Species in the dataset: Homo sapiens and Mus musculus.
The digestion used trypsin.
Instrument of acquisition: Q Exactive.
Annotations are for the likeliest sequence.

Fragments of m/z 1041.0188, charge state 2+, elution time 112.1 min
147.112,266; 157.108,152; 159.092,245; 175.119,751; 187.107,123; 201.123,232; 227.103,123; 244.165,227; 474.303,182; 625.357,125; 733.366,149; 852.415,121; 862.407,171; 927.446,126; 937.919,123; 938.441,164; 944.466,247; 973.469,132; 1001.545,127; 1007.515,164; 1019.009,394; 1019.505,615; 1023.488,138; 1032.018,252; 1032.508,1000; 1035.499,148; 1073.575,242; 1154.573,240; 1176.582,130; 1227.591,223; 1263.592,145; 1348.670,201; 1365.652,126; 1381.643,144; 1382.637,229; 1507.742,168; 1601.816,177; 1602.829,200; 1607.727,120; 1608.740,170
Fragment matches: y1 175.119, y4 474.303, y11 1348.670, b7 733.366, b12 1381.643, b14 1607.727, y1-H2O 157.108, prec-H2O^2 1032.018, prec-NH3^2 1032.508, imm. W 159.092, b12 13C 1382.637, b14 13C 1608.740
Matches:
#1 RSTMVGTPYWMAPEVVTR, probability 60%
Precursor neutral mass: 2080.023 Da